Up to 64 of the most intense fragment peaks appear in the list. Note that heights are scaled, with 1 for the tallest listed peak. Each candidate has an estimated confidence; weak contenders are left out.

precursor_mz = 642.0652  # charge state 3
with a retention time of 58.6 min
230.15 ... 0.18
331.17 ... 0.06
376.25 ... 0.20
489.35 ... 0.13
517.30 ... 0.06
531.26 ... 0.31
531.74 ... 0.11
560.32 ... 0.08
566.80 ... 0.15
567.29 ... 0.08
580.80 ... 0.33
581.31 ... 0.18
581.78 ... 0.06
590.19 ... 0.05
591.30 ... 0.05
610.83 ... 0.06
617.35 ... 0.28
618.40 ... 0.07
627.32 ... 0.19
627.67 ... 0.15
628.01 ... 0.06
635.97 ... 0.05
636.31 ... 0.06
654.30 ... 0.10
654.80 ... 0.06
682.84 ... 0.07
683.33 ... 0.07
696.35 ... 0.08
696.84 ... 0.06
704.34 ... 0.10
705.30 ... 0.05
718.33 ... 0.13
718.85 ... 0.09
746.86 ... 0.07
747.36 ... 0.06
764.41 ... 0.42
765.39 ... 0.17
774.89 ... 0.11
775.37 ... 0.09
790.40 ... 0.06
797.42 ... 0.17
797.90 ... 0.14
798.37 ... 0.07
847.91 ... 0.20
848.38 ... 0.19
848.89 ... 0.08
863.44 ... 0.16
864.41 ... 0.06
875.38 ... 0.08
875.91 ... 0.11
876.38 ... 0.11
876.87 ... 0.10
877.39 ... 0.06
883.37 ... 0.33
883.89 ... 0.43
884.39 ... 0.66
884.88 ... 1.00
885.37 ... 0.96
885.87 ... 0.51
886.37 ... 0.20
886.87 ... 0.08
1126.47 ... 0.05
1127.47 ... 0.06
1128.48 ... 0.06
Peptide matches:
  (+229.16)-TTTGNK(+229.16)VFGALK(+229.16): confident, 99%
Theoretical neutral mass: 1923.1762 Da
Precursor error: -1.3 ppm
Bonds covered: 11 of 11
Neutral mass: 1923.174 Da
Residues the ladder does not order: none
Fragment annotation:
ion	m/z
b1	331.17
y1	376.25
y2	489.35
b6^2+	531.26
y3	560.32
b7^2+	580.80
b4	590.19
y7^2+	610.83
y4	617.35
y4 iso1	618.40
b8^2+	654.30
b9^2+	683.33
y9^2+	696.35
b5	704.34
b5 iso1	705.30
b10^2+	718.33
y10^2+	746.86
y5	764.41
y5 iso1	765.39
b11^2+	774.89
y11^2+	797.42
y6	863.44
y6 iso1	864.41

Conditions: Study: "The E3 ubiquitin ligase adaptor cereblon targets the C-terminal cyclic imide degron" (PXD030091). Species in the dataset: Homo sapiens and Bos taurus. The study maps C-terminal cyclic imide post-translational modifications in proteins and tests whether the E3 ligase adaptor cereblon recognises them as degrons. Proteomes of tissues (red blood cells, bovine lens) and human cell lines were profiled by TMT-labelled quantitative proteomics to see how cereblon regulates these modifications globally. Sample conditions: strain: MM.1S; material: cells. The digesting enzyme was trypsin. Fragmentation: CID; instrument: Orbitrap Fusion Lumos. Expect fragment mass errors of up to 0.5 m/z.